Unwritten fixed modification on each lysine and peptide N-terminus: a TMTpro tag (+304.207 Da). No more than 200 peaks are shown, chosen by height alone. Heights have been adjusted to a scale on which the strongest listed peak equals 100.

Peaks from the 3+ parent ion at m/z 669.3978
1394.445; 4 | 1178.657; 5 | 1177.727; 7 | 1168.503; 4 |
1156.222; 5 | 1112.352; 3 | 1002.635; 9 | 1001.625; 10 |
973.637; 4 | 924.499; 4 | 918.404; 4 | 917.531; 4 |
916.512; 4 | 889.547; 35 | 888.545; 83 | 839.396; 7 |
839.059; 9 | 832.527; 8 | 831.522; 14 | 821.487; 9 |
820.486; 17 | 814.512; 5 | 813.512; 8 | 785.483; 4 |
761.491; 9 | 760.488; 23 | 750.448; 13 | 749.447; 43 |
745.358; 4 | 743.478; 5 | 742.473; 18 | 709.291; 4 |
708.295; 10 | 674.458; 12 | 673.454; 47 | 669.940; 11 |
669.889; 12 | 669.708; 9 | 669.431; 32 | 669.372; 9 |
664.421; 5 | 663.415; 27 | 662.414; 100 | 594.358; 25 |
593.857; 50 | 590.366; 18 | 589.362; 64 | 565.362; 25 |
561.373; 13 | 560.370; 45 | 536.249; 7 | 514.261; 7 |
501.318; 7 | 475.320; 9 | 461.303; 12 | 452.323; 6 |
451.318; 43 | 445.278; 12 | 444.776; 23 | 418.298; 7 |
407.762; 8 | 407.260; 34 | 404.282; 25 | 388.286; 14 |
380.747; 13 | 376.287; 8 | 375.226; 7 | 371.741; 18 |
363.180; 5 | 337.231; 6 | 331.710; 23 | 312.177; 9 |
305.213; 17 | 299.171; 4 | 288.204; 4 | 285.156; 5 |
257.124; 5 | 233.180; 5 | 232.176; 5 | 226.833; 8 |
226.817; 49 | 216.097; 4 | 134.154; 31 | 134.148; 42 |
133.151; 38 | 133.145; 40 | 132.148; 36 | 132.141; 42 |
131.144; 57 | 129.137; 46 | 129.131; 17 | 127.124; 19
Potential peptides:
* VGVLSAGINAASPNK, high, 99%
Molecular formula: C76[13C]14H154N20[15N]4O26
Monoisotopic mass: 2005.1817 Da
Error: -5.1 ppm
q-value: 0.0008
Protein match: Maltose/maltodextrin-binding periplasmic protein (malE, P0AEX9)
Location: 285-299
Protein's organism: Escherichia coli
Neutral mass: 2005.172 Da
Explained peaks: 662.41 (y3), 888.55 (b7), 131.14 (reporter ion), 673.45 (b4), 129.14 (reporter ion), 560.37 (b3), 451.32 (y1), 749.45 (y4), 134.15 (reporter ion), 132.14 (reporter ion), 133.15 (reporter ion), 133.15 (reporter ion), 132.15 (reporter ion), 889.55 (b7 iso1), 134.15 (reporter ion), 663.42 (y3 iso1), 565.36 (y2), 404.28 (b1), 331.71 (y3²⁺), 760.49 (b5), 127.12 (reporter ion), 742.47 (b5-H2O), 129.13 (reporter ion), 305.21 (whole tag), 820.49 (y5), 831.52 (b6), 750.45 (y4 iso1), 561.37 (b3 iso1), 674.46 (b4 iso1), 461.30 (b2), 1001.63 (b8), 761.49 (b5 iso1), 1002.64 (b8 iso1), 821.49 (y5 iso1), 376.29 (a1), 813.51 (b6-H2O), 832.53 (b6 iso1), 375.23 (y4²⁺), 452.32 (y1 iso1), 814.51 (b6-H2O iso1), 664.42 (y3 iso2), 285.16 (GIN internal), 743.48 (b5-H2O iso1), 257.12 (NAA internal), 973.64 (a8), 299.17 (INA internal), 216.10 (SAG internal)

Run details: The proteins had been digested by trypsin. Measurements were performed with Orbitrap Fusion Lumos as the instrument.